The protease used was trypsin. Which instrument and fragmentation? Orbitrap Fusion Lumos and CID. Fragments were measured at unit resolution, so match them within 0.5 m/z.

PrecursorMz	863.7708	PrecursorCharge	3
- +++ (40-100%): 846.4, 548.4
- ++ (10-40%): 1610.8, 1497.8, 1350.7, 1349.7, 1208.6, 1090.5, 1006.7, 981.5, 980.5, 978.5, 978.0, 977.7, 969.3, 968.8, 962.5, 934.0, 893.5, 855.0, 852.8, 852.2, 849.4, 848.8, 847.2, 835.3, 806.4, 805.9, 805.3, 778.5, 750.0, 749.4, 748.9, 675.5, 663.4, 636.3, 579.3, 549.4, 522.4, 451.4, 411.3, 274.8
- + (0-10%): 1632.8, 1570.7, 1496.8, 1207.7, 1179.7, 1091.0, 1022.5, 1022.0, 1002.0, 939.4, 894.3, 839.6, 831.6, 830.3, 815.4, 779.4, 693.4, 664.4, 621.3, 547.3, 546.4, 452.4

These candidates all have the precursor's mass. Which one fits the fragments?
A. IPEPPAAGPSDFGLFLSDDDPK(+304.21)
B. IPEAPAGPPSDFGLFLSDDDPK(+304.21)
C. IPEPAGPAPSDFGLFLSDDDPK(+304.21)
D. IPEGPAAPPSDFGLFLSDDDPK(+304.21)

The answer is B, IPEAPAGPPSDFGLFLSDDDPK(+304.21).

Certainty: 0.99
Fragment matches: y2 = 548.4, b16^2 = 805.9, y6 = 980.5, y2 isotope = 549.4, y3 = 663.4, b15^2 = 748.9, y1 = 451.4, b14 = 1349.7, b6 = 579.3, y5 = 893.5, b7 = 636.3, b17^2 = 849.4, y6 isotope = 981.5, y15^2 = 977.7, b4 = 411.3, b14^2 = 675.5, y18^2 = 1090.5, y4 = 778.5, y6-18 = 962.5, y2^2 = 274.8, b12 = 1179.7, b15 = 1496.8, y3 isotope = 664.4, y7^2 = 547.3, y5 isotope = 894.3, y1 isotope = 452.4